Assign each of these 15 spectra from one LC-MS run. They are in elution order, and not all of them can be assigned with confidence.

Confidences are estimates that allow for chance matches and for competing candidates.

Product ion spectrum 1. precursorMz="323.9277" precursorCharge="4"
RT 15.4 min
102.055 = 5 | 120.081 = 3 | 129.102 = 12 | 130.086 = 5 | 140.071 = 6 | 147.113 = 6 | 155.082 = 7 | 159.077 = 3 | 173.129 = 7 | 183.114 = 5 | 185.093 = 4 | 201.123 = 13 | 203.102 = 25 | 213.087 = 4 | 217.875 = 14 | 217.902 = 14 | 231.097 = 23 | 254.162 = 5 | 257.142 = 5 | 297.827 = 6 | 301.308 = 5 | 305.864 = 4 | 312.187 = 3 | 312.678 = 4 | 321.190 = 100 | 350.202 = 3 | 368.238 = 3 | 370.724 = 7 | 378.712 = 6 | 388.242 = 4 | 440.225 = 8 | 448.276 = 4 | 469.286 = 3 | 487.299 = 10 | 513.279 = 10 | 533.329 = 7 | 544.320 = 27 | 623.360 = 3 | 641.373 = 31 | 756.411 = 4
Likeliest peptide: RPADPGPARPMK
P(correct): 90%
Lower-ranked matches: none in contention
Molecular formula: C55H93N19O15S; Protein match: Prolyl 3-hydroxylase OGFOD1 (Ogfod1, Q3U0K8); Protein positions: 5-16; Residues the ladder does not order: R1-P2, A3-D4, P7-M11
Assignments:
y1	147.113
y6²⁺	350.202
y7	756.411
y7²⁺	378.712
b2	254.162
b4	440.225
y1-H2O	129.102
y1-NH3	130.086

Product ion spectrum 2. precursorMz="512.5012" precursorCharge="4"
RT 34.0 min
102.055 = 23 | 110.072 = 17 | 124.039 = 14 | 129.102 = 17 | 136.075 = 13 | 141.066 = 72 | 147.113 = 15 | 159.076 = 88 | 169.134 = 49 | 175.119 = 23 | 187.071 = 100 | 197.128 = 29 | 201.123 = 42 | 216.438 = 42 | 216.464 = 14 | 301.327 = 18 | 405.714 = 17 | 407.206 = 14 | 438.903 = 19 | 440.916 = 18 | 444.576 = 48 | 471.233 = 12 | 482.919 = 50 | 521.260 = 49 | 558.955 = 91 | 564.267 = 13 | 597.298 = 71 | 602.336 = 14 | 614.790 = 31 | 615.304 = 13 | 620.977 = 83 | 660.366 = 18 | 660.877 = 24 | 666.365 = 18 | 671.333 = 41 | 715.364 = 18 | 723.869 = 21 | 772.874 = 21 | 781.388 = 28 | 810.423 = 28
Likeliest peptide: GEADLDDQSSNRLSVRER
P(correct): 90%
Lower-ranked matches: none in contention
Molecular formula: C80H135N29O34; Protein match: Protein phosphatase 1 regulatory subunit 12B (Ppp1r12b, Q8BG95); Protein positions: 775-792; Residues the ladder does not order: G1-E2, S9-E17
Assignments:
y1	175.119
y10²⁺	602.336
y11²⁺	666.365
y11³⁺	444.576
y12²⁺	723.869
y12³⁺	482.919
y13²⁺	781.388
y13³⁺	521.260
y14³⁺	558.955
y15³⁺	597.298
y16³⁺	620.977
b2	187.071
y12-NH3²⁺	715.364
y13-NH3²⁺	772.874
a2	159.076
internal LS	201.123
immonium E	102.055

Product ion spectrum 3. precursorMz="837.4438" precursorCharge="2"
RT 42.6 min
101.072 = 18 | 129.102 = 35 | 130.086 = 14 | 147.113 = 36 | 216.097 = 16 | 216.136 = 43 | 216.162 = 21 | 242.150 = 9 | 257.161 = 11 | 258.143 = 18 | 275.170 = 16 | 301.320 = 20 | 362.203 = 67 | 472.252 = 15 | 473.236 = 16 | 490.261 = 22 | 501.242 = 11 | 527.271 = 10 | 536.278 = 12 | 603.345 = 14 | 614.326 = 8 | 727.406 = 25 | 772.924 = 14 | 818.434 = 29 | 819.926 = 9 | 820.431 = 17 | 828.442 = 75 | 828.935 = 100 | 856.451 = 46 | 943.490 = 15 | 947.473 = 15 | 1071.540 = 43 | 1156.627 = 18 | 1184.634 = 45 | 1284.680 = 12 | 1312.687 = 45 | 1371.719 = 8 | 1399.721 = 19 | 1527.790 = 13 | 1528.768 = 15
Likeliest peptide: ETNRLLESQLQSQK
P(correct): 99%
Lower-ranked matches: none in contention
Molecular formula: C69H120N22O26; Protein match: Unconventional myosin-Va (Myo5a, Q99104); Protein positions: 1317-1330; Residues the ladder does not order: T2-R4
Assignments:
y1	147.113
y2	275.170
y3	362.203
y4	490.261
y5	603.345
y7	818.434
y8	947.473
y13²⁺	772.924
b4	501.242
b5	614.326
b6	727.406
b7	856.451
b8	943.490
b8²⁺	472.252
b9	1071.540
b9²⁺	536.278
b10	1184.634
b11	1312.687
b12	1399.721
b13	1527.790
y1-H2O	129.102
y1-NH3	130.086
y2-H2O	257.161
y2-NH3	258.143
y4-NH3	473.236
y10-NH3	1156.627
b9-H2O²⁺	527.271
a12	1371.719
prec-H2O²⁺	828.442
prec-NH3²⁺	828.935
internal TN	216.097
internal QL	242.150
immonium Q	101.072

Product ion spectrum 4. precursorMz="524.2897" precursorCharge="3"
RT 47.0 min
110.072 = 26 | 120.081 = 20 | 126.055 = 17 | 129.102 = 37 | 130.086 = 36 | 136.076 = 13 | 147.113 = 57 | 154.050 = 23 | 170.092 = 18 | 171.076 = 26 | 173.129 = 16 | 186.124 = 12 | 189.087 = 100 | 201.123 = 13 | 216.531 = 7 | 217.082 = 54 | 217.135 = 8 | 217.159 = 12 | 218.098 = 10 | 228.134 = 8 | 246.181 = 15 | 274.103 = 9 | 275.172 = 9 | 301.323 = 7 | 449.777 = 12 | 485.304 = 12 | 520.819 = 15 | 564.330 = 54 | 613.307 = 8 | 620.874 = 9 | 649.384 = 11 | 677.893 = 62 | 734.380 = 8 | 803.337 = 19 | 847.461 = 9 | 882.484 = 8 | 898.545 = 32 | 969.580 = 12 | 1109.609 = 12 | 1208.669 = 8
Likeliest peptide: SEGGLSAAPARAVSAVK
P(correct): 99%
Lower-ranked matches: none in contention
Molecular formula: C66H115N21O23; Protein match: AP-3 complex subunit sigma-2 (Ap3s2, Q8BSZ2); Protein positions: 150-166; Residues the ladder does not order: S1-E2, P9-A15
Assignments:
y1	147.113
y2	246.181
y9	898.545
y9²⁺	449.777
y10	969.580
y11²⁺	520.819
y12²⁺	564.330
y13²⁺	620.874
y14²⁺	649.384
y15²⁺	677.893
b2	217.082
b3	274.103
y1-H2O	129.102
y1-NH3	130.086
a2	189.087
internal LS-CO	173.129
internal LS	201.123
internal GGL	228.134

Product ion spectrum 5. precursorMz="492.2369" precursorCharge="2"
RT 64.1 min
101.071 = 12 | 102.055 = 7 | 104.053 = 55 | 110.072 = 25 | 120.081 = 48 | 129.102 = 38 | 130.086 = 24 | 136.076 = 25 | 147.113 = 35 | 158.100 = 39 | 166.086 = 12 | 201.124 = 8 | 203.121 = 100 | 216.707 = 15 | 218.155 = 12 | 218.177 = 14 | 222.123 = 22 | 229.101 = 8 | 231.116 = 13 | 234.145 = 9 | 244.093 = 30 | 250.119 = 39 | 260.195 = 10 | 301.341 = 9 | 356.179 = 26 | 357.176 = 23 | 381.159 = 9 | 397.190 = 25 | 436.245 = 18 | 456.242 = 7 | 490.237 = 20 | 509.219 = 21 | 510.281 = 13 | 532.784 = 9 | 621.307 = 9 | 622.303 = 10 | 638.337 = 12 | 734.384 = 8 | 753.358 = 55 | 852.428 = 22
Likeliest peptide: MVDQLFCK
P(correct): 99%
Lower-ranked matches: none in contention
Molecular formula: C43H70N10O12S2; Protein match: General transcription factor II-I (Gtf2i, Q9ESZ8); Protein positions: 469-476; Residues the ladder does not order: Q4-L5
Assignments:
y1	147.113
y2	250.119
y3	397.190
y5	638.337
y6	753.358
y7	852.428
b2	231.116
y1-H2O	129.102
y1-NH3	130.086
y5-NH3	621.307
a2	203.121
internal DQ	244.093
internal DQL	357.176
internal VDQL	456.242
immonium Q	101.071
immonium M	104.053
immonium F	120.081

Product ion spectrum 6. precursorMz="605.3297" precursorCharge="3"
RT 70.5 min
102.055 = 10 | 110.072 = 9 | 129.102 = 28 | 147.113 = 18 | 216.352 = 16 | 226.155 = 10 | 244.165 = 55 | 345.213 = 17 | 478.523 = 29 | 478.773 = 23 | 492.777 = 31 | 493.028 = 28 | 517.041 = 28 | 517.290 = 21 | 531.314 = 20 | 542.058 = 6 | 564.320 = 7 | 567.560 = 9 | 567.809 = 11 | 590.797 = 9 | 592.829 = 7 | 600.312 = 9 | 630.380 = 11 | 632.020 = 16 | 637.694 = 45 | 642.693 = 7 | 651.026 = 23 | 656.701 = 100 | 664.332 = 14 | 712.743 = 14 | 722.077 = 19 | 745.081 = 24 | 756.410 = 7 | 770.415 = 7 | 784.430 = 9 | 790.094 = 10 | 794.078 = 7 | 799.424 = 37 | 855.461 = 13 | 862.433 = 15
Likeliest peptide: TRVQDLGHGCIFLVQK
P(correct): 90%
Lower-ranked matches: none in contention
Molecular formula: C80H132N24O22S; Protein match: Talin-2 (Tln2, Q71LX4); Protein positions: 1830-1845; Residues the ladder does not order: T1-D5, L6-G7, H8-I11, L13-Q15
Assignments:
y1	147.113
y4²⁺	244.165
b5	600.312
b7	770.415
b11²⁺	590.797
b12²⁺	664.332
y1-H2O	129.102
immonium H	110.072

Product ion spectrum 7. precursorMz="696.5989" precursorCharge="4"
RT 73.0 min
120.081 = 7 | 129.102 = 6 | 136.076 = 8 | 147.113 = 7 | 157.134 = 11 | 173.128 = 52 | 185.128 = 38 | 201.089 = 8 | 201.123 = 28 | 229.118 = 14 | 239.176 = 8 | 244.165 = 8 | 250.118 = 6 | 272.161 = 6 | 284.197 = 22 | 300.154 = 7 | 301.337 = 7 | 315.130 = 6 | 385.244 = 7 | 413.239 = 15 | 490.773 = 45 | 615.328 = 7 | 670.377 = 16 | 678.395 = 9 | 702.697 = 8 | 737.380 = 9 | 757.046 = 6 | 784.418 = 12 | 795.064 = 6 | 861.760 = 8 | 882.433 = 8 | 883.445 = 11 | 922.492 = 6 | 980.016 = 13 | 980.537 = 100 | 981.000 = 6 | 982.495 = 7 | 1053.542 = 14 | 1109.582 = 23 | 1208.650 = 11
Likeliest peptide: SLAENYFDSTGRLTPEFSHRLTNK
P(correct): 90%
Lower-ranked matches: none in contention
Molecular formula: C122H187N35O40; Protein match: Glutathione S-transferase LANCL1 (Lancl1, O89112); Protein positions: 16-39; Residues the ladder does not order: S1-L2, S9-N23
Assignments:
y1	147.113
y16²⁺	922.492
y16³⁺	615.328
y17²⁺	980.016
y18²⁺	1053.542
y18³⁺	702.697
y19³⁺	757.046
y20³⁺	795.064
y22³⁺	861.760
b2	201.123
b3	272.161
y1-H2O	129.102
a2	173.128
a3	244.165
internal AEN	315.130
immonium F	120.081
immonium Y	136.076
Looks chimeric with: IAVEPVNPSELPK/2 at m/z 696.89, with b2 185.128, b3 284.197, b4 413.239, y6 670.377, y7 784.418, y9 980.537, y10 1109.582, y11 1208.650

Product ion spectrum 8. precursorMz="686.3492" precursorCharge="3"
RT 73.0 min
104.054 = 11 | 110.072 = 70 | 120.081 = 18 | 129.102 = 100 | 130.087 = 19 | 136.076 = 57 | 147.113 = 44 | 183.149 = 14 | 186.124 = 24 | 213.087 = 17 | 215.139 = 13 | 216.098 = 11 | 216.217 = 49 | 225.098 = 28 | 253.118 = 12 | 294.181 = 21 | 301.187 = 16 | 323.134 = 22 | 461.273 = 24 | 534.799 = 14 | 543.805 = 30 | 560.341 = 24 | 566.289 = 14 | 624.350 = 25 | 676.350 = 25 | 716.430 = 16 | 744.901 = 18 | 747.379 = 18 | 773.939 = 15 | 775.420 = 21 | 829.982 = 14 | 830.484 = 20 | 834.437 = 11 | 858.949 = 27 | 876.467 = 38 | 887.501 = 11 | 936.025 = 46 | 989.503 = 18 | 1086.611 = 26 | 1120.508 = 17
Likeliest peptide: EPNPMVQLSVQDVTRESK
P(correct): 60%
Lower-ranked matches: none of these [40%]
Assignments:
y1	147.113
y7	834.437
y13²⁺	744.901
y15²⁺	858.949
y1-H2O	129.102
y1-NH3	130.087
y10-NH3²⁺	566.289
b3-H2O	323.134
immonium M	104.054

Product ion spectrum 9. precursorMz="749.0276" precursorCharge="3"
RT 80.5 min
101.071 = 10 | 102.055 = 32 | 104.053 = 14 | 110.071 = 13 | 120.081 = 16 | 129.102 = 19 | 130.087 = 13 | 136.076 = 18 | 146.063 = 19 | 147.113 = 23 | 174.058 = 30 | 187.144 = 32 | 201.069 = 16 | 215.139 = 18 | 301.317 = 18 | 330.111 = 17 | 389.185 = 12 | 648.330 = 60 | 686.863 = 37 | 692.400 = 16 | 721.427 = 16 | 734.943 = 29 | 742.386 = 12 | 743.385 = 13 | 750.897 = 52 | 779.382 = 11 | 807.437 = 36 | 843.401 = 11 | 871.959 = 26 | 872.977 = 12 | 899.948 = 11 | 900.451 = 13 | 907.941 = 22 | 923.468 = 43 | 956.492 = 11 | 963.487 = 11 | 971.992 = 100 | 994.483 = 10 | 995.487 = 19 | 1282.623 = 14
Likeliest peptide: [Acetyl]-MEPCELQNELVSAEGRNRK
P(correct): 90%
Lower-ranked matches: none in contention
Molecular formula: C91H153N29O33S2; Protein match: Guanine nucleotide exchange factor MSS4 (Rabif, Q91X96); Protein positions: 1-19; Residues the ladder does not order: N8-R18
Assignments:
y1	147.113
y12²⁺	686.863
y13²⁺	750.897
y14²⁺	807.437
y15²⁺	871.959
y16²⁺	923.468
y17²⁺	971.992
y17³⁺	648.330
b1	174.058
y1-H2O	129.102
y1-NH3	130.087
y17-NH3²⁺	963.487
a1	146.063
internal PC	201.069
internal EPC	330.111
immonium Q	101.071
immonium E	102.055
immonium M	104.053

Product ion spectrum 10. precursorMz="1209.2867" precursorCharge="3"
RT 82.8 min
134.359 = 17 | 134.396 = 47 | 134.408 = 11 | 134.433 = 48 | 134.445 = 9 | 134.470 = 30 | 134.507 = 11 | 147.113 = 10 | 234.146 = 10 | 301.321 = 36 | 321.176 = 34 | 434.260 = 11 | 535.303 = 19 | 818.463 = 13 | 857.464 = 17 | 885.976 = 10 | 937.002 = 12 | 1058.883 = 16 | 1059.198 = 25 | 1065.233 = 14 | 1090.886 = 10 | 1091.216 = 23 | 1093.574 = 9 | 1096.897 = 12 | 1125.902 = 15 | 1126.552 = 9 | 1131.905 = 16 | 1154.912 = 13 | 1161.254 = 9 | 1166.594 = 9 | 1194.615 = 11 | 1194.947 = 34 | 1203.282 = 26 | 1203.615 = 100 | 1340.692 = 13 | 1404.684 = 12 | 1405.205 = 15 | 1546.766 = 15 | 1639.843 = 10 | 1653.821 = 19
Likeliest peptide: LLEGEETRFSTFSGSITGPLYTHRQPSVTISSK
P(correct): 90%
Lower-ranked matches: none in contention
Molecular formula: C160H253N43O53; Protein match: Neurofilament medium polypeptide (Nefm, P08553); Protein positions: 402-434; Residues the ladder does not order: L1-E3, G4-T17, P19-R24, P26-V28
Assignments:
y1	147.113
y2	234.146
y3	321.176
y4	434.260
y5	535.303
y8	818.463
y15²⁺	857.464
y16²⁺	885.976
y30³⁺	1090.886
b24²⁺	1340.692
b25²⁺	1404.684
prec-H2O³⁺	1203.282
prec-NH3³⁺	1203.615
y30³⁺ 13C	1091.216

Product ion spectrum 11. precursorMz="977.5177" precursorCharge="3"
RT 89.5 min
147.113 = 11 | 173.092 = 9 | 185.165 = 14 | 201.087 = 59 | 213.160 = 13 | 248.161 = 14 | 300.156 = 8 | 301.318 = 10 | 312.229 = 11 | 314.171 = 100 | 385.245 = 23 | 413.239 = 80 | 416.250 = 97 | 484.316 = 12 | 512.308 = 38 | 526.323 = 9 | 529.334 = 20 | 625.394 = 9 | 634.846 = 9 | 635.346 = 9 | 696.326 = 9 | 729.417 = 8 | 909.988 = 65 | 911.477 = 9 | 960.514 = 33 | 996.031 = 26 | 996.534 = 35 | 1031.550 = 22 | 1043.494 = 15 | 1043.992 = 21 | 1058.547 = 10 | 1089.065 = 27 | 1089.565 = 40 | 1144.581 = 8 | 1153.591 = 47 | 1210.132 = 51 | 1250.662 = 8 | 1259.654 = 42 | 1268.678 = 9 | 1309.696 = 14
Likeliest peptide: AELVVIEDAATPREPAPLNGSAAELPATK
P(correct): 99%
Lower-ranked matches: none in contention
Molecular formula: C128H212N34O44; Protein match: Paralemmin-1 (Palm, Q9Z0P4); Protein positions: 325-353; Residues the ladder does not order: A1-E2, P12-A16, P17-L18, N19-A22, A23-E24, P26-A27
Assignments:
y1	147.113
y2	248.161
y4	416.250
y5	529.334
y7	729.417
y11	1058.547
y13	1268.678
y13²⁺	634.846
y18²⁺	909.988
y19²⁺	960.514
y20²⁺	996.031
y21²⁺	1031.550
y22²⁺	1089.065
y23²⁺	1153.591
y24²⁺	1210.132
y25²⁺	1259.654
b2	201.087
b3	314.171
b4	413.239
b5	512.308
b6	625.394
y13-H2O	1250.662
y23-H2O²⁺	1144.581
a2	173.092
a4	385.245
a5	484.316
internal LV-CO	185.165
internal LV	213.160
internal LVV	312.229
y13²⁺ 13C	635.346
y20²⁺ 13C	996.534
y22²⁺ 13C	1089.565

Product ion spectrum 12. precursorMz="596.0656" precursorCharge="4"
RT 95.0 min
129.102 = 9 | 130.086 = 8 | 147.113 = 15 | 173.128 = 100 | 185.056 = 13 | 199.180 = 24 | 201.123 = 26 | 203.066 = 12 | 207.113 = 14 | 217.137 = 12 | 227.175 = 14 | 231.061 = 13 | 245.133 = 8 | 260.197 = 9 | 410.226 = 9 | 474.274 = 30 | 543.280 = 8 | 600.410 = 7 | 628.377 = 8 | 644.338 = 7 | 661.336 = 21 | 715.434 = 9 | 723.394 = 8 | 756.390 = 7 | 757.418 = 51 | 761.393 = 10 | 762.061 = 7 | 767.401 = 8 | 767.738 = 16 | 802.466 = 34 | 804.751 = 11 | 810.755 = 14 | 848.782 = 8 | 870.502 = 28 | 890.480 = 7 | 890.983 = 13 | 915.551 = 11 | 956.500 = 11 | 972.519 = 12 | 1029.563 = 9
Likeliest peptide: LLMLIEM[Oxidation]SLQMDPEYRVRK
P(correct): 55%
Lower-ranked matches: LLM[Oxidation]LIEMSLQMDPEYRVRK [30%]
These differ only in where the modification sits.
Protein match: Vesicle-fusing ATPase (Nsf, P46460); Protein positions: 710-728
Assignments, assuming the first:
y1	147.113
y7²⁺	474.274
y10²⁺	661.336
y12²⁺	761.393
b2	227.175
y1-H2O	129.102
y1-NH3	130.086
a2	199.180
Looks chimeric with: ISRGTIEILSDVQLIK/3 at m/z 595.69, with b2 201.123, y2 260.197, y5 600.410, b6 628.377, y6 715.434, b7 757.418, y7 802.466, b8 870.502, y8 915.551

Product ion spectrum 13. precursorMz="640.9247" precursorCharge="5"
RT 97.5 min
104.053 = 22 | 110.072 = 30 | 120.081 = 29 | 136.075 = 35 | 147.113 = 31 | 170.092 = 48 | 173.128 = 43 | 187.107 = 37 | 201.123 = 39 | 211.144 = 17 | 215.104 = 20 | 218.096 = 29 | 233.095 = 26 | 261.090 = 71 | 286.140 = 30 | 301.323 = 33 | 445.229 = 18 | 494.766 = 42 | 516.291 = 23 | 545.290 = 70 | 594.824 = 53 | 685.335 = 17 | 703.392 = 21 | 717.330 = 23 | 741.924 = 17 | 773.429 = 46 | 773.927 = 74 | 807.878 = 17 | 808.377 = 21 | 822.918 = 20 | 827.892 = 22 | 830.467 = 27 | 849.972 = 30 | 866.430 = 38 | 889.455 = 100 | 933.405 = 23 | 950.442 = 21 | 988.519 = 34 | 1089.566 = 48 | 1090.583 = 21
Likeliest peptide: NMSVHLSPCFRDVQIGDIVTVGECRPLSK
P(correct): 90%
Lower-ranked matches: none in contention
Molecular formula: C137H226N40O42S3; Residues the ladder does not order: N1-Q14, I15-D17, G22-E23, C24-S28
Assignments:
y1	147.113
y6	703.392
y8	889.455
y8²⁺	445.229
y9	988.519
y9²⁺	494.766
y10	1089.566
y10²⁺	545.290
y11²⁺	594.824
b14²⁺	807.878
b17²⁺	950.442
a2	218.096
internal LS-CO	173.128
internal SV	187.107
internal LS	201.123
internal PL	211.144
internal DV	215.104
internal IGD	286.140
immonium M	104.053
immonium H	110.072
immonium F	120.081
b14²⁺ 13C	808.377

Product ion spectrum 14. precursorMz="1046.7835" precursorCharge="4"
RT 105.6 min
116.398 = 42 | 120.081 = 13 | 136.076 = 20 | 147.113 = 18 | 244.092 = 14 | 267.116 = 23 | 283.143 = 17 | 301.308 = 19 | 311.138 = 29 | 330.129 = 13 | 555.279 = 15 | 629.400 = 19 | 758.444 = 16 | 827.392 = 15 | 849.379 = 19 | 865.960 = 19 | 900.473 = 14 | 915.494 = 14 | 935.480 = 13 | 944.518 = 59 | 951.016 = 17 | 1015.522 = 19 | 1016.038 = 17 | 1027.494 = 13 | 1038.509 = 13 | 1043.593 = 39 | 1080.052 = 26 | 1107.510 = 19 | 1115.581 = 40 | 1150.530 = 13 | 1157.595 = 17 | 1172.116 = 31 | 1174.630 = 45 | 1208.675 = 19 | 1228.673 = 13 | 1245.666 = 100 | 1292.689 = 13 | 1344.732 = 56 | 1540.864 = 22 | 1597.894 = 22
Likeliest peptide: YFVSSGSVTVNADSSVQLLAEEAVTLDMLDLGAARANLEK
P(correct): 90%
Lower-ranked matches: none in contention
Molecular formula: C181H295N47O64S; Protein match: ATP synthase F(1) complex subunit delta, mitochondrial (Atp5f1d, Q9D3D9); Protein positions: 97-136; Residues the ladder does not order: Y1-F2, V3-V8, T9-V10, N11-V16, T25-E39
Assignments:
y1	147.113
y16²⁺	865.960
y17²⁺	915.494
y18²⁺	951.016
y19²⁺	1015.522
y20²⁺	1080.052
y21²⁺	1115.581
y22²⁺	1172.116
y23²⁺	1228.673
y24²⁺	1292.689
b2	311.138
b8	827.392
b10	1027.494
a2	283.143
internal AEE	330.129
immonium F	120.081
immonium Y	136.076

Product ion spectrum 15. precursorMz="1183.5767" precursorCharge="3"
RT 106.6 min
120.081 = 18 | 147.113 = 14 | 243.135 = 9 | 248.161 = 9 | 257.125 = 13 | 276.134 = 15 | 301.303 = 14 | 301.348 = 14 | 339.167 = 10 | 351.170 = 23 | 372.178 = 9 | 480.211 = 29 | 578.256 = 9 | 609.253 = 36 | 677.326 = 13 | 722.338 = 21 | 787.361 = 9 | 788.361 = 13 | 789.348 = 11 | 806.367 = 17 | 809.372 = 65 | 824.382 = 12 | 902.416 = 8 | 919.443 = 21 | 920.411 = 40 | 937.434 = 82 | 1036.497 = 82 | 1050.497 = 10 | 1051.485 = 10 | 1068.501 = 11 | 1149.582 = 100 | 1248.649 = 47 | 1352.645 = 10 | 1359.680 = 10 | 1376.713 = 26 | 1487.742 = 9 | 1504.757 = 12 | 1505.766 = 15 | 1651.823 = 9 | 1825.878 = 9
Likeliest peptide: LSSANTSYLMGNLEEISSFQQVLVQSLEECTK
P(correct): 99%
Lower-ranked matches: none in contention
Molecular formula: C152H246N38O55S2; Protein match: Rho guanine nucleotide exchange factor 7 (Arhgef7, Q9ES28); Protein positions: 286-317; Residues the ladder does not order: L1-Y8, L9-M10, G11-L13, E14-I16
Assignments:
y1	147.113
y2	248.161
y3	351.170
y4	480.211
y5	609.253
y6	722.338
y7	809.372
y8	937.434
y9	1036.497
y10	1149.582
y11	1248.649
y12	1376.713
y13	1504.757
y14	1651.823
y16	1825.878
b8	824.382
b10	1068.501
b13	1352.645
y8-NH3	920.411
y12-NH3	1359.680
y13-NH3	1487.742
b8-H2O	806.367
b9-H2O	919.443
b10-H2O	1050.497
b10-NH3	1051.485
internal LE	243.135
internal QQ	257.125
internal FQ	276.134
internal LEE	372.178
immonium F	120.081
y13 13C	1505.766

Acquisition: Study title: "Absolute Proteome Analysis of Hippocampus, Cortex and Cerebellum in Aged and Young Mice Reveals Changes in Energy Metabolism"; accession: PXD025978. The material is from Mus musculus. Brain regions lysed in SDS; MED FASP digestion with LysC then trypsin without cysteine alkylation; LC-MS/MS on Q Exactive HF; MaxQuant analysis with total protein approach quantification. Sample conditions: strain: C57BL/10J; extract: SDS lysate, MED FASP LysC and trypsin digest. Proteolysis was carried out with trypsin. Fragment spectra were generated by HCD and measured on Q Exactive HF.